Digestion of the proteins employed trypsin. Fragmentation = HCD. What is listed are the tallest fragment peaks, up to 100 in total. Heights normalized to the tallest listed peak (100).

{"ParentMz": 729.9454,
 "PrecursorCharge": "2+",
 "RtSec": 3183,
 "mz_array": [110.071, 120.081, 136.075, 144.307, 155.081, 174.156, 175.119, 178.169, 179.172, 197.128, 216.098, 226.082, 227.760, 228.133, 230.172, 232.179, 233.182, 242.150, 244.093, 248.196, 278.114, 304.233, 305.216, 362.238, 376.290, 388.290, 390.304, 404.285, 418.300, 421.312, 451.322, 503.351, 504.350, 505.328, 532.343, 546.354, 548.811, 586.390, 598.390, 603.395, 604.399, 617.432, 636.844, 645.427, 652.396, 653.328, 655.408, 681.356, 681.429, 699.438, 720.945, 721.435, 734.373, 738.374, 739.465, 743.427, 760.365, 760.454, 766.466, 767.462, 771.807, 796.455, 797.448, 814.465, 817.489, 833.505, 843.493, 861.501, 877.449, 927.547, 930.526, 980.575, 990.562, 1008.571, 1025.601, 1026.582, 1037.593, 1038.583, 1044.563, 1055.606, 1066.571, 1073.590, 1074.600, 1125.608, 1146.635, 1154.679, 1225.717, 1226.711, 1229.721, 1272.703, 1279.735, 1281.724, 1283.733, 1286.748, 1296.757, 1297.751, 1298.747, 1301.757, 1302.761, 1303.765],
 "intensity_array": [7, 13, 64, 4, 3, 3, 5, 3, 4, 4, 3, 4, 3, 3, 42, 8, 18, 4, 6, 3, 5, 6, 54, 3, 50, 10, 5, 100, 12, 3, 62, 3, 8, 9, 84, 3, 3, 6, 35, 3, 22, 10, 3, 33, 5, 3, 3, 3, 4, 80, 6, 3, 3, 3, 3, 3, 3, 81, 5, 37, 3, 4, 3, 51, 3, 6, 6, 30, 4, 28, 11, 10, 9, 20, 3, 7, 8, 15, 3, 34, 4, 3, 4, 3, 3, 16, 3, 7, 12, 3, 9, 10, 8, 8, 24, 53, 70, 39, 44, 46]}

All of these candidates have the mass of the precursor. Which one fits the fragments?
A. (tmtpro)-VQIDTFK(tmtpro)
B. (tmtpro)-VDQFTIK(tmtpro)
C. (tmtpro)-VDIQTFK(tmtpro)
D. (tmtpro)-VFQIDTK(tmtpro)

Best fit: A
Compare the matched b and y ions: 12 for A, 4 for B, 8 for C and 4 for D.

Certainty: near certain
Identified fragments:
y1	451.322
y2	598.390
y3	699.438
y4	814.465
y5	927.547
y6	1055.606
b1	404.285
b2	532.343
b3	645.427
b4	760.454
b5	861.501
b6	1008.571
y3-H2O	681.429
y4-H2O	796.455
y6-H2O	1037.593
y6-NH3	1038.583
b4-NH3	743.427
b5-H2O	843.493
b6-H2O	990.562
a1	376.290
a2	504.350
a3	617.432
a5	833.505
a6	980.575
precursor-H2O++	720.945
precursor-NH3++	721.435
internal QI	242.150
Imm-F	120.081
cleaved tag	305.216